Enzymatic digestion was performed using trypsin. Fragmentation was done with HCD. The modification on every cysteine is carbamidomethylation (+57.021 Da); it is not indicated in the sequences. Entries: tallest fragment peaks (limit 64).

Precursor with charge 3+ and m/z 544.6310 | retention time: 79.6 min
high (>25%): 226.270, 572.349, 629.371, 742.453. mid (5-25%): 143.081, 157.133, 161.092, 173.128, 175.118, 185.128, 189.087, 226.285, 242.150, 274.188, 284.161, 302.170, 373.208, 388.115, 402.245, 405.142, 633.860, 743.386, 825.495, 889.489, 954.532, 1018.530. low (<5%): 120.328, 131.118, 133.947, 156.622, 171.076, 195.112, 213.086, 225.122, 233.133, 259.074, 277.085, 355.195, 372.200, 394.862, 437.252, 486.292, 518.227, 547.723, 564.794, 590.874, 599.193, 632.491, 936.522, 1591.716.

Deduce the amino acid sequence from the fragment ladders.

Neutral mass 1630.871 Da (precursor m/z 544.6310, 3+).

y series (read from the C-terminus; start 19.018, water plus a proton):
y1 175.118: +156.100 = R
y2 274.188: +99.070 = V
y3 402.245: +128.057 = Q
y5 572.349: +170.104 = possibly A + V, or G + L/I
y6 629.371: +57.022 = G
y7 742.453: +113.082 = L/I
y8 889.489: +147.036 = M(+15.99)
y9 1018.530: +129.041 = E
From the last y ion to the whole peptide (MH+): 613.35 = an unassigned stretch

b ions read from the N-terminal end; the starting point is a proton (1.007):
b2 189.087: +188.080 = possibly G + M, or S + T
b3 302.170: +113.083 = L/I
b4 373.208: +71.038 = A
b5 486.292: +113.084 = L/I
b7 743.386: +257.094 = possibly C(+57.02) + P, or E + Q

b 486.292 plus y 1018.530 differs from the neutral mass plus two protons by 128.06 = Q

Reading, N- to C-terminus: [gap 188.080]LALQEM(ox)LG[gap 170.104]QVR (unresolved stretches are given as masses). I and L are not distinguished.

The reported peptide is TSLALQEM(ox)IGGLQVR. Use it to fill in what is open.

Gap 188.080 -> TS (188.080)
Gap 170.104 -> GL (170.106)
Peptide mass: 1630.871 Da (calculated).

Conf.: 0.99
Annotation: 629.371 -> y6+; 742.453 -> y7+; 572.349 -> y5+; 161.092 -> a2+; 189.087 -> b2+; 954.532 -> y9-CH4SO+; 284.161 -> b3-H2O+; 175.118 -> y1+; 302.170 -> b3+; 825.495 -> y8-CH4SO+; 402.245 -> y3+; 242.150 -> LQ internal; 373.208 -> b4+; 157.133 -> LA-CO internal; 1018.530 -> y9+; 405.142 -> QEM(ox) internal; 889.489 -> y8+; 185.128 -> LA internal; 743.386 -> b7+; 274.188 -> y2+; 277.085 -> EM(ox) internal; 518.227 -> LQEM(ox) internal; 486.292 -> b5+; 171.076 -> b2-H2O+; 564.794 -> y10-H2O++; 355.195 -> b4-H2O+; 259.074 -> EM(ox)-H2O internal